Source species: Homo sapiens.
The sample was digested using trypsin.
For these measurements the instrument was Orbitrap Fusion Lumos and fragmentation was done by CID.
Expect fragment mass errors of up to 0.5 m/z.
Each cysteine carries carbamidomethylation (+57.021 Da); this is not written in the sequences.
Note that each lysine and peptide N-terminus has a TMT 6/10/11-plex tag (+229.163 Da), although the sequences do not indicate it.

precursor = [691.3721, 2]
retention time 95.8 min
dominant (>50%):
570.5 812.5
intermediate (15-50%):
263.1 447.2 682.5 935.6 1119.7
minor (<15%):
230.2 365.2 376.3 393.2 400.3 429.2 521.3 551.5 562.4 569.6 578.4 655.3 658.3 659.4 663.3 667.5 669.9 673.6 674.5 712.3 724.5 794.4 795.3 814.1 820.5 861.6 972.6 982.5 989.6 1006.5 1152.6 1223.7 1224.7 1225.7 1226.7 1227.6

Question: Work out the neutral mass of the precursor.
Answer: Result 1380.730 Da; calc: (m/z − 1.00728) × 2.

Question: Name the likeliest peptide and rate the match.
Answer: GIGLPGPNPSPM(+15.99)
Confidence: almost certain, 99%

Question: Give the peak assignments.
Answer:
263.1 y2
447.2 y4
658.3 y6
812.5 y8
982.5 y10
400.3 b2
570.5 b4
667.5 b5
724.5 b6
935.6 b8
1119.7 b10
429.2 y4-H2O
794.4 y8-H2O
682.5 precursor-H2O 2+